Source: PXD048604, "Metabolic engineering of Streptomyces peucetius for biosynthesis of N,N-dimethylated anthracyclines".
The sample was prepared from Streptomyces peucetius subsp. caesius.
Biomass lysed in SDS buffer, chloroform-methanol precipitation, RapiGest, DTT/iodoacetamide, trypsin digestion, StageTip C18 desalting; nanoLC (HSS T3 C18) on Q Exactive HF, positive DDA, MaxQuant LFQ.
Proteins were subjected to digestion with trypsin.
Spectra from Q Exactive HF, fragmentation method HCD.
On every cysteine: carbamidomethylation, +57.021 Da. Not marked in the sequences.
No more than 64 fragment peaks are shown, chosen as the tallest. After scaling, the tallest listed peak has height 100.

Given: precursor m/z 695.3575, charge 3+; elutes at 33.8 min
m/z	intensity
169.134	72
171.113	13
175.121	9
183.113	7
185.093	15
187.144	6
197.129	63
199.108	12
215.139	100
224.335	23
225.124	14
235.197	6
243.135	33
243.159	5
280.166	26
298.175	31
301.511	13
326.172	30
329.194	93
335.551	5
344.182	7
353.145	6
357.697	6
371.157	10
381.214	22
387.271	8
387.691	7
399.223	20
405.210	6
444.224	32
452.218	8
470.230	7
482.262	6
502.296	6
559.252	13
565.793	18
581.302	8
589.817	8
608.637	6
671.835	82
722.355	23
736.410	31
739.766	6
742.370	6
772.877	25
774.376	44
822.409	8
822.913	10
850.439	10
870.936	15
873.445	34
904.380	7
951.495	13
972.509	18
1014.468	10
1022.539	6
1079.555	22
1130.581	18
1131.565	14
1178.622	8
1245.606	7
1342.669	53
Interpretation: EITPVTTPDGTVVSKDDGPR
Match confidence: 0.99
Also possible: none close
Modified residues: none; Chemical formula: C88H146N24O34; Explained intensity: 75%; Source protein: Acetyl-CoA C-acetyltransferase (OGH68_14165, A0ABY6I6G3); Species: Streptomyces peucetius
Ion assignments: [(175.121, "y1"), (329.194, "y3"), (444.224, "y4"), (559.252, "y5"), (774.376, "y7"), (387.691, "y7^2"), (873.445, "y8"), (972.509, "y9"), (1130.581, "y11"), (565.793, "y11^2"), (1245.606, "y12"), (1342.669, "y13"), (671.835, "y13^2"), (722.355, "y14^2"), (772.877, "y15^2"), (822.409, "y16^2"), (870.936, "y17^2"), (243.135, "b2"), (344.182, "b3"), (225.124, "b2-18"), (326.172, "b3-18"), (215.139, "a2"), (169.134, "int PV-28"), (171.113, "int TP-28"), (197.129, "int PV"), (199.108, "int TP"), (280.166, "int TPV-18"), (298.175, "int TPV"), (371.157, "int TPDG"), (399.223, "int TPVT"), (822.913, "y16^2 iso1")]